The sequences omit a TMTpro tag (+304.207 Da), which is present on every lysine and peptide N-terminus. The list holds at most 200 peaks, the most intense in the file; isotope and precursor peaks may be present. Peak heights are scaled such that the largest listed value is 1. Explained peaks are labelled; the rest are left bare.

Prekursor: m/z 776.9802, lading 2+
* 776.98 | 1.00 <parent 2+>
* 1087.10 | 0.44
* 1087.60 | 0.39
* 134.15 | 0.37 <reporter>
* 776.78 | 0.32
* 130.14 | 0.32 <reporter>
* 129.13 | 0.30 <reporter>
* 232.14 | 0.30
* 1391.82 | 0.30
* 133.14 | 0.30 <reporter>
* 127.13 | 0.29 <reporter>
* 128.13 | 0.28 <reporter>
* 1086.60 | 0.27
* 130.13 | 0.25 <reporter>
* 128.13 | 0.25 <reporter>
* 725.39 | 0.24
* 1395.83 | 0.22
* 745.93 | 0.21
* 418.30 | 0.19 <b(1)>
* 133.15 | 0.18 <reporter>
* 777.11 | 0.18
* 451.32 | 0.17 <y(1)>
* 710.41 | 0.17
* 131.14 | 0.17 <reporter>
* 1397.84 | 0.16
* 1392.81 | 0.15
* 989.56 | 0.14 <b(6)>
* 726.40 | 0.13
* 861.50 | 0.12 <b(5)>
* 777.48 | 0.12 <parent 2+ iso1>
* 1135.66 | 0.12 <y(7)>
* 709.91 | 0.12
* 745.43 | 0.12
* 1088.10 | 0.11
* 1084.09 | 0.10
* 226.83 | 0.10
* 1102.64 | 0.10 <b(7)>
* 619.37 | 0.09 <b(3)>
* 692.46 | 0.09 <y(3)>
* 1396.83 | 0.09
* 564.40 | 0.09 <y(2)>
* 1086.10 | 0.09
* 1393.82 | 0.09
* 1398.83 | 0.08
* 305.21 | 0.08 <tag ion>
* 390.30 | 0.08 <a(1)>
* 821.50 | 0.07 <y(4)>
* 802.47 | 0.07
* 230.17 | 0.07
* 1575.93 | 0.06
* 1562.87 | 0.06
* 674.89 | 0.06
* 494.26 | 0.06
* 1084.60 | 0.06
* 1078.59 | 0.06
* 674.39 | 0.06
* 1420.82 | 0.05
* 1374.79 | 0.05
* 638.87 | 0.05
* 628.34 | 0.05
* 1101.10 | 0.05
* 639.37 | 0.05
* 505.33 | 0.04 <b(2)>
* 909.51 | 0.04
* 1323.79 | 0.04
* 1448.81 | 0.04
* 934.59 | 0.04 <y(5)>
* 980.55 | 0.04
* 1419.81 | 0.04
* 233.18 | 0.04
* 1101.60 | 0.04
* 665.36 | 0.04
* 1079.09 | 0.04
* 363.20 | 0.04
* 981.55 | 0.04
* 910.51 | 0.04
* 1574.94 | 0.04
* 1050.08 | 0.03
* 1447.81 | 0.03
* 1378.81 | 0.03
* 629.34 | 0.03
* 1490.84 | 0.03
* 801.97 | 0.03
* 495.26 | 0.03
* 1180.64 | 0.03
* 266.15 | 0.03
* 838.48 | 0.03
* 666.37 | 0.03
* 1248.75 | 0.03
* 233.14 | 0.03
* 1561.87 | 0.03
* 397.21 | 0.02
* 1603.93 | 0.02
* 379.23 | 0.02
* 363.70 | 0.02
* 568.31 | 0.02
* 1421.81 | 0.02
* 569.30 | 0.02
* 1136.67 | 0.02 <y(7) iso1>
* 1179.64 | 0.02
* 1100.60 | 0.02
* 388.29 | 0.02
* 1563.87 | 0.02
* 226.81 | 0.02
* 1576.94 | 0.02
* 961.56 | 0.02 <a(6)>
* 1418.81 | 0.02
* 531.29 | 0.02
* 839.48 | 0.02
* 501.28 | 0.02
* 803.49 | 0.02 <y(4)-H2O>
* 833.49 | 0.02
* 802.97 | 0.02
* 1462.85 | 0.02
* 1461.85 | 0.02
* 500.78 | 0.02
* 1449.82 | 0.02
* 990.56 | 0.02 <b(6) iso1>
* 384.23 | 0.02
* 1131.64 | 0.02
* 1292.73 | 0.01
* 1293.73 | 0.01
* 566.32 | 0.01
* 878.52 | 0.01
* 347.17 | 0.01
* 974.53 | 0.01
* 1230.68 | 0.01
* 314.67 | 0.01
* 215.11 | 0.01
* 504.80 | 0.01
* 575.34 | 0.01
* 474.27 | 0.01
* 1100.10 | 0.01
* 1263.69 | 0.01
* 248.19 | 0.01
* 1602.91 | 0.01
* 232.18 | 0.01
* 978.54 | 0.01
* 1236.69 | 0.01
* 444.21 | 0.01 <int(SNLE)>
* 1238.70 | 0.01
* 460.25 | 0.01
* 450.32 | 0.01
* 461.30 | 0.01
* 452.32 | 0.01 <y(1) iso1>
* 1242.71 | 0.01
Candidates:
1) ISNLEQLK (prob. 0.99)
Chemical formula: C57[13C]14H123N13[15N]4O20; Monoisotopic mass: 1551.9481 Da; Mass error: -1.5 ppm; Intensity explained: 44%; Bond coverage: 7 of 7; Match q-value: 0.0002; Protein match: Solute-binding protein family 3/N-terminal domain-containing protein (Bd1343, Q6MNB6); Protein positions: 106-113; Protein's organism: Bdellovibrio bacteriovorus; Precursor neutral mass: 1551.946 Da
Looks chimeric with: GFTRPTAIQAAAIPPALDGR (3+, m/z 776.44): y(2) 232.14, y(3) 347.17, y(4) 460.25, y(5) 531.29, y(6) 628.34, y(7) 725.39, y(8) 838.48, y(9) 909.51, y(10) 980.55, y(12) 1179.64, y(13) 1292.73, b(11) 1418.81, y(16) 1561.87

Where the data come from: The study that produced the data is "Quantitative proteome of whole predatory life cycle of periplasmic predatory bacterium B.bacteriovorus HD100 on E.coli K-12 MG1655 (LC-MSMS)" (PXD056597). The sample is from Bdellovibrio bacteriovorus HD100. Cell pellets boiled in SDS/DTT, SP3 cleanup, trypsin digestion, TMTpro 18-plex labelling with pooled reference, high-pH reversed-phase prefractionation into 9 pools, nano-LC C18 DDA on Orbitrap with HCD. The sample: strain: HD100 and K-12 MG1655; material: cell pellet; genotype: wild type; medium: Ca/HEPES buffer. enzyme=trypsin. The instrument was Orbitrap Fusion Lumos.